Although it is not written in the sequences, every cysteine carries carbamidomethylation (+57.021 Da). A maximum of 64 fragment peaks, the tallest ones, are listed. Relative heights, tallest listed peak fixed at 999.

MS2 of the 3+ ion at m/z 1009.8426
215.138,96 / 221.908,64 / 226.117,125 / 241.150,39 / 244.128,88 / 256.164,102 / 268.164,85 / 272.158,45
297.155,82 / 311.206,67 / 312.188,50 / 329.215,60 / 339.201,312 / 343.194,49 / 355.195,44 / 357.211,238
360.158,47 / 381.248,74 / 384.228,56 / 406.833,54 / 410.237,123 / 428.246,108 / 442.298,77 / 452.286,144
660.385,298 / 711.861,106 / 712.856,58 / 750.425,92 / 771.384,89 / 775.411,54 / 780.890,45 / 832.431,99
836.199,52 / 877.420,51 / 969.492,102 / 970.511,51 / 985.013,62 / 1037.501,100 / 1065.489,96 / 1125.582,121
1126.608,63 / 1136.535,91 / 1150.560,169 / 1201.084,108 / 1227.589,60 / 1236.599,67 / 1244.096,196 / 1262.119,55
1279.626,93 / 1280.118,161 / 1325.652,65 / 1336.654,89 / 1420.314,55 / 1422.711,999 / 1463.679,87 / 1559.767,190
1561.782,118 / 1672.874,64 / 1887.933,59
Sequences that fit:
1. IAATLASTGTSSFFLHPAEGVHGDLGMLAR (prob. 90%)
Modified residues: none | Theoretical neutral mass: 3026.5284 Da | Precursor error: -7.4 ppm | Protein: D-arabinose 5-phosphate isomerase (kdsD, A0A0K2GFH1) | Location: 80-109 | Species: Nitrospira moscoviensis | Measured neutral mass: 3026.506 Da | Order not shown by the fragments: I1-A3, S7-F14, A18-E19, G20-V21, L25-R30
Annotation:
  215.138 internal TL
  226.117 internal AAT-18
  244.128 internal AAT
  256.164 b3
  272.158 internal LAS
  329.215 a4
  339.201 b4-18
  357.211 b4
  452.286 b5-18
  660.385 y6
  711.861 y14^2+
  771.384 y15-18^2+
  775.411 y7
  832.431 y8
  969.492 y9
  1125.582 y11
  1236.599 y12-18
  1244.096 y24^2+
  1279.626 y25^2+
  1280.118 y25^2+ iso1
  1325.652 y13
  1422.711 y14
  1559.767 y15
  1672.874 y16

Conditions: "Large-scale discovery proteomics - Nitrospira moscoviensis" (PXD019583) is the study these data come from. Sample from Nitrospira moscoviensis. Sample details: run type: fraction series; strain: M-1; genome: NZ_CP011801.1; material: cells; medium: NOB mineral salts medium with nitrite; setting: membrane bioreactor, steady state; extract: soluble protein fraction, high pH reversed-phase fractionated; fraction: high pH fraction 8. Digest: trypsin. The measurements were made on Q Exactive.